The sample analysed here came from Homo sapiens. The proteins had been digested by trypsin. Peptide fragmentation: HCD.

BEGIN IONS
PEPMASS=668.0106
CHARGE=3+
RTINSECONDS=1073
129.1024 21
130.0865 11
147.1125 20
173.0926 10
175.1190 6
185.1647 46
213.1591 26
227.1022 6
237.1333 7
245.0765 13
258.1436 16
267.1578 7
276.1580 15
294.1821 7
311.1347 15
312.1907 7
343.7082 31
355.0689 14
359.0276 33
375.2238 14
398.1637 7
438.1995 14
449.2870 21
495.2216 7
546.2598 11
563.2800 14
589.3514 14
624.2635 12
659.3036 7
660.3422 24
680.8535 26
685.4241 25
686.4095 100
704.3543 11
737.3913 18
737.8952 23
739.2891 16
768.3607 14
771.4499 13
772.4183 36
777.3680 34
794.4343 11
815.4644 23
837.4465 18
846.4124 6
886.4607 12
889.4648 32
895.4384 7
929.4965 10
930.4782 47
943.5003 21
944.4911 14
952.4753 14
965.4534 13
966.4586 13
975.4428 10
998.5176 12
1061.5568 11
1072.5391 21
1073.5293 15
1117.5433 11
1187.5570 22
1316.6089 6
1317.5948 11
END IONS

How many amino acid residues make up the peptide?
Number of residues: 18.

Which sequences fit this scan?
VLVHPPQDGEDEPTLVQ[Deamidated]K [confident]

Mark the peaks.
y1-18 129.1024, y1-17 130.0865, y1 147.1125, a2 185.1647, b2 213.1591, internal EP 227.1022, internal VH 237.1333, internal ED 245.0765, y2-18 258.1436, y2 276.1580, internal PTL-18 294.1821, internal PTL 312.1907, y6^2+ 343.7082, y3 375.2238, internal PQDG 398.1637, internal PPQD 438.1995, b4 449.2870, internal PPQDG 495.2216, y5 589.3514, internal PPQDGE 624.2635, y6 686.4095, y14-18^2+ 768.3607, b7 771.4499, y14^2+ 777.3680, y16^2+ 895.4384, y8 930.4782, b9 943.5003, b10 1072.5391, b11 1187.5570, b12 1316.6089